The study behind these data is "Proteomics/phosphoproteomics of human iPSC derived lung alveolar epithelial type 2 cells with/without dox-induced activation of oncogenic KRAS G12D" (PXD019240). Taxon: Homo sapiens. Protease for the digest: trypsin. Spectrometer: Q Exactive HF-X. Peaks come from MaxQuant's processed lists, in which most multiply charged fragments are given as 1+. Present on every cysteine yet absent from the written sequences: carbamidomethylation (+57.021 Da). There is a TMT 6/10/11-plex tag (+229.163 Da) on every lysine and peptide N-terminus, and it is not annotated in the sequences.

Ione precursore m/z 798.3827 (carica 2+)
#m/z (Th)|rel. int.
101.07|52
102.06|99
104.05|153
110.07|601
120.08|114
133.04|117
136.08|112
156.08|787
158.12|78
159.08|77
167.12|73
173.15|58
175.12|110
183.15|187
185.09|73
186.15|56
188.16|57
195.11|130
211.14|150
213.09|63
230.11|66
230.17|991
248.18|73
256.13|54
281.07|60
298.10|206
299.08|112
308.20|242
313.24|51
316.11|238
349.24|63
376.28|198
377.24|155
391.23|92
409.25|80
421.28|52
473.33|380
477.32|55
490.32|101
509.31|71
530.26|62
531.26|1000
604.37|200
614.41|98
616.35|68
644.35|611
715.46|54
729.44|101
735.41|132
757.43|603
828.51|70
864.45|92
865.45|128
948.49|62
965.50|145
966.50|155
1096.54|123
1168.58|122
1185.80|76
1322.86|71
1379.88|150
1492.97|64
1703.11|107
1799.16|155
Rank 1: FLNMETMALCH (confidence 99%)
Modifications: only the fixed ones
Chemical formula: C66[13C]4H111N16[15N]O19S3
Monoisotopic mass: 1594.7509 Da
Matched intensity: 41%
Backbone bonds with an ion: 9 of 10
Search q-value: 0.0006
Organism: Homo sapiens
Observed mass: 1594.751 Da
Assignments:
102.06  Imm-E
104.05  Imm-M
110.07  Imm-H
120.08  Imm-F
133.04  Imm-C(cam)
156.08  y1
230.17  intact tag
298.10  y2-18
316.11  y2
349.24  a1
377.24  b1
490.32  b2
604.37  b3
735.41  b4
864.45  b5
965.50  b6
966.50  b6 M+1
1096.54  b7